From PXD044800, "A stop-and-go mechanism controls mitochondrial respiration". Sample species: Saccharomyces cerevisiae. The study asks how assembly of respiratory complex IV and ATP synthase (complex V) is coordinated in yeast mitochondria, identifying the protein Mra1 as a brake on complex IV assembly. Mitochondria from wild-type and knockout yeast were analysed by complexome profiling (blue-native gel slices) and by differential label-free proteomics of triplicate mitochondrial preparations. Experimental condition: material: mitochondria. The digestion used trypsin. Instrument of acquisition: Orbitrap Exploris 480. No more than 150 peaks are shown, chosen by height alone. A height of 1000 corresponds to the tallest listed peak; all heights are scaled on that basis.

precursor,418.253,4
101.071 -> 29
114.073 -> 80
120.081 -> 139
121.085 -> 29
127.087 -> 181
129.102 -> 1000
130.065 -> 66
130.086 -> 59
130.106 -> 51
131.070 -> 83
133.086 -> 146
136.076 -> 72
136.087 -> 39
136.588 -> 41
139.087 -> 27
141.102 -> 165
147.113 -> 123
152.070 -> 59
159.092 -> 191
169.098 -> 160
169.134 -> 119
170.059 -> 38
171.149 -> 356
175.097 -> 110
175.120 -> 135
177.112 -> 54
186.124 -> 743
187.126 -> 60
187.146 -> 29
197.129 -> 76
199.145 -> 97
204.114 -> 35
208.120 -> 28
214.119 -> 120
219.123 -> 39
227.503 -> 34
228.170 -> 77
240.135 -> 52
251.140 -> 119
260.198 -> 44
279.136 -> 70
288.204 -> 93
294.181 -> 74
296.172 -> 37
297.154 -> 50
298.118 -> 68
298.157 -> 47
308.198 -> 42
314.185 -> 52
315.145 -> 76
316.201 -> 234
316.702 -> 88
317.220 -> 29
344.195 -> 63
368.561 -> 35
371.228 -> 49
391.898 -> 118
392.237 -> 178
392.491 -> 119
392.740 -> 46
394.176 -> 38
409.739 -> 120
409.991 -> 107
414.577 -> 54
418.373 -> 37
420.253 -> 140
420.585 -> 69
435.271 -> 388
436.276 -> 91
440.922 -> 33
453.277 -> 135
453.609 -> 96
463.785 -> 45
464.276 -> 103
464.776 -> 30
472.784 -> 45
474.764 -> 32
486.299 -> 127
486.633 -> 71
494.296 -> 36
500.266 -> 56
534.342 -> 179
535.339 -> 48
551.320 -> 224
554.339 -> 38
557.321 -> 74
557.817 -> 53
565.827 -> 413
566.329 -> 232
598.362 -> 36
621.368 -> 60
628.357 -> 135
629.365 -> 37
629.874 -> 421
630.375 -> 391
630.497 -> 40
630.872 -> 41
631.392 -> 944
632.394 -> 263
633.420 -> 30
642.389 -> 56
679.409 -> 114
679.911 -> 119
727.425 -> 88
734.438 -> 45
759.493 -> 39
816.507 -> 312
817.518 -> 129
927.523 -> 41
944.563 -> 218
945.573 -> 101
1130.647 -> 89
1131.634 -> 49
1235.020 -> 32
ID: NVVVKWQGKPVFIR (0.99)
Modifications: none | Chemical formula: C80H128N22O17 | Calculated mass: 1668.9828 Da | Bond coverage: 12 of 13 | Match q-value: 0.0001 | Protein: Cytochrome b-c1 complex subunit Rieske, mitochondrial (RIP1, P08067) | Residues: 106-119 | Species: Saccharomyces cerevisiae | Observed mass: 1668.983 Da
Fragment assignments:
y1: 175.120
y2: 288.204
y3: 435.271
y4: 534.342
y5: 631.392
y5²⁺: 316.201
y6: 759.493
y7: 816.507
y8: 944.563
y8²⁺: 472.784
y9: 1130.647
y9²⁺: 565.827
y10²⁺: 629.874
y10³⁺: 420.253
y11²⁺: 679.409
y11³⁺: 453.277
y12³⁺: 486.299
b2: 214.119
y8-NH3²⁺: 464.276
y9-NH3²⁺: 557.321
y10-NH3²⁺: 621.368
a2: 186.124
PV-CO internal: 169.134
VV-CO internal: 171.149
PV internal: 197.129
VV internal: 199.145
VK internal: 228.170
QGK internal: 314.185
WQ internal: 315.145
PVF internal: 344.195
KWQG internal: 500.266
Q immonium: 101.071
F immonium: 120.081
W immonium: 159.092
F immonium 13C: 121.085
a2 13C: 187.126
y5²⁺ 13C: 316.702
y10³⁺ 13C: 420.585
y3 13C: 436.276
y11³⁺ 13C: 453.609
y8-NH3²⁺ 13C: 464.776
y12³⁺ 13C: 486.633
y9-NH3²⁺ 13C: 557.817
y9²⁺ 13C: 566.329
y10²⁺ 13C: 630.375
y10²⁺ 13C2: 630.872
y5 13C: 632.394
y11²⁺ 13C: 679.911
y7 13C: 817.518
y8 13C: 945.573